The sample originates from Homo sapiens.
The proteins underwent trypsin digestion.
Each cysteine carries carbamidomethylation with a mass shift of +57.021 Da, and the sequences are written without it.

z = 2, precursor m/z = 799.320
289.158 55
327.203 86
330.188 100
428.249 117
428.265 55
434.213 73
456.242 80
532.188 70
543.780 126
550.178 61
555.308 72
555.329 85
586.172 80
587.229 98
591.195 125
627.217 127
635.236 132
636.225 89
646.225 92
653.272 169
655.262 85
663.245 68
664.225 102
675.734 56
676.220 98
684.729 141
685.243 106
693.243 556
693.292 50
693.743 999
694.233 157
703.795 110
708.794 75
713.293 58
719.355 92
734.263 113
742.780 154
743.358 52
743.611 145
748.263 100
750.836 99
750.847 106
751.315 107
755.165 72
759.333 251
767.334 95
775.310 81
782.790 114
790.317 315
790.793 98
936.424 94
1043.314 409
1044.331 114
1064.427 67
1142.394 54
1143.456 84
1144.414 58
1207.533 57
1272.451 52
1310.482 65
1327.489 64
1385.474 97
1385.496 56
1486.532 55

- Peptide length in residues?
  Length: 11 residues.

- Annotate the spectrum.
  - y2 +NR, 289.16
- y3 +Y[Phospho], 532.19
- y4 +M, 663.25
- y6 +Y[Phospho]H, 1043.31
- y7 +V, 1142.39
- y8²⁺ +E, 636.23
- y9 +N, 1385.47
- y9²⁺, 693.24
- y10²⁺ +V, 742.78
- b3 +LVN, 327.20
- b4 +E, 456.24
- b5 +V, 555.31
- y8-H2O²⁺, 627.22
- y9-NH3²⁺, 684.73
- y10-NH3²⁺, 734.26
- b9-H2O²⁺, 646.23
- a4, 428.25
- parent-H2O²⁺, 790.32
- parent-NH3²⁺, 790.79
- internal-Y[Phospho]HMY[Phospho], 755.17

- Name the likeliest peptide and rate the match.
    LVNEVY[Phospho]HMY[Phospho]NR	99%